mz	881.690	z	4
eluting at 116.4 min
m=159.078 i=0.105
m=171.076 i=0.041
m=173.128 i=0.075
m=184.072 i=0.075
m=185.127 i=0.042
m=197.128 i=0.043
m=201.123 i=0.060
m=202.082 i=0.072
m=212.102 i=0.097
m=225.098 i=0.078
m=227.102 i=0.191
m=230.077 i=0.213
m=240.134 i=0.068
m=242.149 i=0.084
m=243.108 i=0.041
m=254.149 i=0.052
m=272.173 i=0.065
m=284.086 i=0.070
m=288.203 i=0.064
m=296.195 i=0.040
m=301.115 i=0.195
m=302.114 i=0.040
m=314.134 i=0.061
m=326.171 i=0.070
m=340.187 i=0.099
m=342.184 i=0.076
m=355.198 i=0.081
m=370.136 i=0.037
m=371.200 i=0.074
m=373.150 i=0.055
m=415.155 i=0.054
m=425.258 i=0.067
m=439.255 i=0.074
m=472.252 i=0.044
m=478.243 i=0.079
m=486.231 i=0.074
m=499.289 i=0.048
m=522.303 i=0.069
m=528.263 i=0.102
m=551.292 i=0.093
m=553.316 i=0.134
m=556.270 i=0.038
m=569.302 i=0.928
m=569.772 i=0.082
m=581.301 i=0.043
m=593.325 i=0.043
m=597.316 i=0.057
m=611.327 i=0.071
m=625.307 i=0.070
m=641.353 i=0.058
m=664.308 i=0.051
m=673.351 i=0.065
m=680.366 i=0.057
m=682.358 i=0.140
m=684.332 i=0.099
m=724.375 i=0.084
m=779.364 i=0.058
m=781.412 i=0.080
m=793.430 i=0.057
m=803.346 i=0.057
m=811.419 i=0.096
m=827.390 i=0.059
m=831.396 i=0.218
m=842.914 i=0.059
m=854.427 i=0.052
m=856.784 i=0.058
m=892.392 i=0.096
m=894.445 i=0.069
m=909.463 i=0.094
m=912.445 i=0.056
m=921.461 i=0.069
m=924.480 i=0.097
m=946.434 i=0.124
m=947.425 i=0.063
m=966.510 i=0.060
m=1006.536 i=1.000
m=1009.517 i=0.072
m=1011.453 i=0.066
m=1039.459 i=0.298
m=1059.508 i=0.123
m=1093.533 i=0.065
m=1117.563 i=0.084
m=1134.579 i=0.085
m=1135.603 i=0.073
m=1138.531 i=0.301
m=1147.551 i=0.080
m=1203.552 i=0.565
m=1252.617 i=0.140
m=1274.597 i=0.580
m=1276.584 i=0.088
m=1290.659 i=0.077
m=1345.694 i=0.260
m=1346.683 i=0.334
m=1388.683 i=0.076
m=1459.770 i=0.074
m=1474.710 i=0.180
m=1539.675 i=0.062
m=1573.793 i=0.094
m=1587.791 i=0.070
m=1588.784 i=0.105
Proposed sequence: NDANPATHAFVTSPELVTALSIAGSLDFDPTSHK
Certainty: 0.99
Modified residues: none
Theoretical neutral mass: 3522.7267 Da
Bonds covered: 17 of 33
Protein: aconitate hydratase (g.37025, A0A1B6G2I2)
Protein positions: 253-286
Assignments: 173.128 = internal VT-CO | 185.127 = internal AL | 201.123 = internal VT | 202.082 = a2 | 212.102 = internal NP | 225.098 = internal SH | 227.102 = internal PE | 230.077 = b2 | 242.149 = internal IAG | 284.086 = b3-NH3 | 301.115 = b3 | 314.134 = internal SPE | 340.187 = internal PEL | 371.200 = y3 | 415.155 = b4 | 439.255 = internal PELV | 472.252 = y4 | 478.243 = internal PATHA | 551.292 = y5-H2O | 569.302 = y5 | 569.772 = b11++ | 625.307 = internal PATHAF | 684.332 = y6 | 803.346 = b8-H2O | 831.396 = y7 | 892.392 = b9 | 921.461 = y18-NH3++ | 946.434 = y8 | 1039.459 = b10 | 1059.508 = y9 | 1134.579 = y22-NH3++ | 1138.531 = b11 | 1203.552 = y11 | 1274.597 = y12 | 1474.710 = y14 | 1587.791 = y15 | 1588.784 = y15 M+1
Probably co-isolated: EKPVEPMLWLADWLLQNNPNQPQVEQHLR (4+, m/z 881.45): 288.203 = y2 | 355.198 = b3 | 425.258 = y3 | 553.316 = y4 | 682.358 = y5 | 924.480 = b8 | 1006.536 = y8 | 1345.694 = y11

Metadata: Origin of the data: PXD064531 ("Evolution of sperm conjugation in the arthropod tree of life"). Sample conditions: organism: Cuerna striata; material: spermatostyles (pooled from several males); extract: SDS-PAGE gel slice, in-gel tryptic digest; fraction: gel slice 4. The protease here was trypsin. Run on Orbitrap Fusion Lumos.